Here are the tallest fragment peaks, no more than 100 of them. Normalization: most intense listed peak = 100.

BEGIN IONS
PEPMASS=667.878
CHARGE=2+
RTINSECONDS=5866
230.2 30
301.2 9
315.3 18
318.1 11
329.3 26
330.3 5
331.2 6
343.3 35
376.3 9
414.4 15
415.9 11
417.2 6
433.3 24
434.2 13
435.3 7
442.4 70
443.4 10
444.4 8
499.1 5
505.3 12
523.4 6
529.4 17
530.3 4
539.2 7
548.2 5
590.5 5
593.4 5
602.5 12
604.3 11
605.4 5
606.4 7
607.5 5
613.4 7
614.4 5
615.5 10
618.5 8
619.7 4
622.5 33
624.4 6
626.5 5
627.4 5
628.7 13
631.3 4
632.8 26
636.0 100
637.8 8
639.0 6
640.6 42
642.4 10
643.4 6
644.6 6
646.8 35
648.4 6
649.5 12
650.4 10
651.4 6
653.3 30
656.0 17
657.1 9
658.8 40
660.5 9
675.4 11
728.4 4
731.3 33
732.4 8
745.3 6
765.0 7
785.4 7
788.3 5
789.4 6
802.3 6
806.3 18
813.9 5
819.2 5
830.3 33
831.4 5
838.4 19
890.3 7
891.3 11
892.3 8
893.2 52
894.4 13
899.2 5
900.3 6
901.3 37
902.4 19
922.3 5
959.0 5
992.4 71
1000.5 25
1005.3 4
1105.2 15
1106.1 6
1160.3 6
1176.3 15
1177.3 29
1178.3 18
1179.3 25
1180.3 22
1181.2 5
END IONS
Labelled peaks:
| m/z | ion |
|---|---|
| 505.3 | y4+ |
| 604.3 | y5+ |
| 675.4 | y6+ |
| 806.3 | y7+ |
| 893.2 | y8+ |
| 992.4 | y9+ |
| 343.3 | b1+ |
| 442.4 | b2+ |
| 529.4 | b3+ |
| 660.5 | b4+ |
| 731.3 | b5+ |
| 830.3 | b6+ |
| 901.3 | b7+ |
| 1000.5 | b8+ |
| 789.4 | y7-NH3+ |
| 642.4 | b4-H2O+ |
| 315.3 | a1+ |
| 414.4 | a2+ |
| 658.8 | precursor-H2O++ |
| 443.4 | b2+ 13C |
| 530.3 | b3+ 13C |
| 605.4 | y5+ 13C |
| 732.4 | b5+ 13C |
| 831.4 | b6+ 13C |
| 894.4 | y8+ 13C |
| 902.4 | b7+ 13C |
Proposed peptides:
* [TMT6plex]-LVSMAVAVC[Carbamidomethyl]R [0.99]
Modifications: a TMT 6/10/11-plex tag on the N-terminus and carbamidomethylation on C9
Elemental formula: C54[13C]4H104N15[15N]O15S2
Monoisotopic mass: 1333.7413 Da
Share of listed intensity explained: 39%
Cleavages seen: 8 of 9
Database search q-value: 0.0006
Neutral mass: 1333.741 Da

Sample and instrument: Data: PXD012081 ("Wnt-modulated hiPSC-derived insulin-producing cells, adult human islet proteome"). Organism of origin: Homo sapiens. Proteolytic enzyme: trypsin. Setup: Orbitrap Fusion, CID. Fragments were measured at unit resolution, so match them within 0.5 m/z.